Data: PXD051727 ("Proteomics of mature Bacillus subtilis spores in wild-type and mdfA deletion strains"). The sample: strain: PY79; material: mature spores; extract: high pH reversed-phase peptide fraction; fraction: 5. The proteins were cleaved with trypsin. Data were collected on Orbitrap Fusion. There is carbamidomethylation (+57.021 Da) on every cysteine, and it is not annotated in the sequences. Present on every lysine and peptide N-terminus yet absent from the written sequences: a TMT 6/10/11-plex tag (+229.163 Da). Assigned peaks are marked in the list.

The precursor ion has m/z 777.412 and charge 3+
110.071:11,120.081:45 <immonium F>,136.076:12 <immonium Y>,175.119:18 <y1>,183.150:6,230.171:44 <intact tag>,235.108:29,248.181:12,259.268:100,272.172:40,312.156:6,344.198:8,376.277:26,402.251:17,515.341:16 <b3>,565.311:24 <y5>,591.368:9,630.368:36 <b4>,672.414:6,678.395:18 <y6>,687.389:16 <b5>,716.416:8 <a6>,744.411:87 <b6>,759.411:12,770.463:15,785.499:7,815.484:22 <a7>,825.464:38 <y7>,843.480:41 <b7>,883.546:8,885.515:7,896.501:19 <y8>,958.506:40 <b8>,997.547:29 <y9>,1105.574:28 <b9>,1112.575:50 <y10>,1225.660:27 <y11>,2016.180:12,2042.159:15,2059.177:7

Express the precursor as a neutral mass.
Using (m/z − 1.00728) × 3, the mass is 2329.214 Da.

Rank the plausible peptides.
TALDGGVN(deam)FIDTAFIYGLGR 99%

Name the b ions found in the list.
b3, b4, b5, b6, b7, b8 and b9.